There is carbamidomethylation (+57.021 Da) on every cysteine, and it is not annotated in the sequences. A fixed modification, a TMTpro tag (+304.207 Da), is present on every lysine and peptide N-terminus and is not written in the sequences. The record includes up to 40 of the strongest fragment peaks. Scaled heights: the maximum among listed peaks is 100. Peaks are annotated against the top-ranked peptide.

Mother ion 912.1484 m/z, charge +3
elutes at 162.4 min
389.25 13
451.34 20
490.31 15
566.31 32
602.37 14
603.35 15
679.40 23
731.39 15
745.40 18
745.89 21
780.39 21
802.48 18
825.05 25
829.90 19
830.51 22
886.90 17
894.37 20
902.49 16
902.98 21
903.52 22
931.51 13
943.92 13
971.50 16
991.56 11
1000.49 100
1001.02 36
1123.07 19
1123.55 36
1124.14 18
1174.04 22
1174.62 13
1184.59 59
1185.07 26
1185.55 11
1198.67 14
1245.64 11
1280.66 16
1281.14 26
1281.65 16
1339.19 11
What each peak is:
1281.14 b20²⁺
1174.04 b18²⁺
902.98 b13²⁺
745.89 b10²⁺
1123.07 y19²⁺ or b17²⁺
802.48 y7
731.39 y6 or b4
603.35 y5 or b3
490.31 y4 or b2
931.51 y8
389.25 y3
991.56 b6
1245.64 y11
Sequence: GQLQM[Oxidation]IQEQISNLEAQITDVR, highly likely
Modifications: oxidation on M5; Precursor mass error: -2.1 ppm; Taxon: Homo sapiens; Neutral mass: 2733.423 Da; Residues whose order the peaks leave open: G1-I6, Q7-I10, S11-L13, A15-T18, D19-V20

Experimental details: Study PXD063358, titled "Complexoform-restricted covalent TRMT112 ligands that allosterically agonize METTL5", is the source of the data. The specimen is from Homo sapiens. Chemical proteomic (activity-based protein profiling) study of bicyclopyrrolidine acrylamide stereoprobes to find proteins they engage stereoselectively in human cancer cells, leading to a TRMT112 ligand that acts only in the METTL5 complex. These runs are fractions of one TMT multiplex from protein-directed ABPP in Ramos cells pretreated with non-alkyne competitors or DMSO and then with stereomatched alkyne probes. Ramos cells treated with competitors (50 µM, 3 h) then alkyne probes (10 µM, 1 h); lysate click-conjugated to biotin-azide, streptavidin-enriched, on-bead trypsin digest, TMT labelled, fractionated; C18 nanoLC, Orbitrap MS3-based TMT quantification. Digestion: trypsin. Fragmentation technique: CID. Fragment m/z values are accurate only to about 0.5.